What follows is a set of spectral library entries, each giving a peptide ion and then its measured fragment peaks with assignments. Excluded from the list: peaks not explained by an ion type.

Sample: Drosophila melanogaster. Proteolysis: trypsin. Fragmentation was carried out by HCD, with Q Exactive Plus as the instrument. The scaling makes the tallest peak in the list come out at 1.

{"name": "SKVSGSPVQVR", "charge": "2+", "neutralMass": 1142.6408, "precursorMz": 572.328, "moz": [84.045,84.081,101.071,175.119,198.124,216.134,297.193,315.203,325.187,402.234,528.278,528.811,546.286,563.322,598.367,685.397,829.452,928.520], "int": [0.09,0.30,0.10,0.14,0.11,0.81,0.19,0.37,0.03,0.05,0.04,0.06,0.05,0.13,0.16,0.10,1.00,0.61], "ion": ["imm(Q-NH3)","imm(K-NH3)","imm(Q)","y_1","b_2-H2O","b_2","b_3-H2O","b_3","int PVQ","b_4","b_6-H2O","y_10++","b_6","precursor-H2O++","y_5","y_6","y_8","y_9"]}
Chance of being right: 0.99